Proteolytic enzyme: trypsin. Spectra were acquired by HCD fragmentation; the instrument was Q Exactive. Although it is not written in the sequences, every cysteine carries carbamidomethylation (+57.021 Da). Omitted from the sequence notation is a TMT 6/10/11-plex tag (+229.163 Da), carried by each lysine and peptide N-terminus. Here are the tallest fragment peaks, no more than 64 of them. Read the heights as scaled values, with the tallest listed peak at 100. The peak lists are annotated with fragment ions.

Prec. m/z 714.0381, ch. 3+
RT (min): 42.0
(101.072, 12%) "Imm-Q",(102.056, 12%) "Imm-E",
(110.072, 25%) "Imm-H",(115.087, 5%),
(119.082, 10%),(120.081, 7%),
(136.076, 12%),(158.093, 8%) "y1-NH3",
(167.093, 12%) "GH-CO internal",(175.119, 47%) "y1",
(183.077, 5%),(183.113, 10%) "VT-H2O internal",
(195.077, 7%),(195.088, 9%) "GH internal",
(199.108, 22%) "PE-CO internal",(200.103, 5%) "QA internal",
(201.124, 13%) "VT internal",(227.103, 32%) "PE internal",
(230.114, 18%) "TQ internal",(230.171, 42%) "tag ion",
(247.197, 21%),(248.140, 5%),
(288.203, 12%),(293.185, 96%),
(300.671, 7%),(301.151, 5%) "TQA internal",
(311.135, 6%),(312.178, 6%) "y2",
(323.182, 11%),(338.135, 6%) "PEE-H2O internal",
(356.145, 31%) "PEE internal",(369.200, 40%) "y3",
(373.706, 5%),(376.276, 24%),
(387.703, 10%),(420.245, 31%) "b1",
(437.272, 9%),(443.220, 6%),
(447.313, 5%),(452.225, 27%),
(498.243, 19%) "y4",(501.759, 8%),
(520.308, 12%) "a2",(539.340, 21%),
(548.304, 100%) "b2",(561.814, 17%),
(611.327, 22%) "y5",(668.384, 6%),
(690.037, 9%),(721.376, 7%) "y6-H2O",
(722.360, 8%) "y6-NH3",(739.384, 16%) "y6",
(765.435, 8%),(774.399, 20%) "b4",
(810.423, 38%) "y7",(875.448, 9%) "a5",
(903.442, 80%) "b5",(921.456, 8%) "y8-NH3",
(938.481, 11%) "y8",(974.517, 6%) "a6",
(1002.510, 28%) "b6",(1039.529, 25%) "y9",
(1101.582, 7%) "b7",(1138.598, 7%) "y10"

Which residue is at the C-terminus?
Arginine (R).

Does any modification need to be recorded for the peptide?
Yes, the following: oxidation to kynurenine on W1.

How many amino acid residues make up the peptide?
16 residues long.

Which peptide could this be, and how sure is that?
  W[Trp->Kynurenin]QPEEVVTQAQLEGHR (prob. 90%)

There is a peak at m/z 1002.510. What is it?
m/z 1002.510 represents b6, namely the first 6 residues (WQPEEV), charge 1+.

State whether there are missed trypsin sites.
No, none.

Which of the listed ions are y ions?
y1, y2, y3, y4, y5, y6, y7, y8, y9 and y10.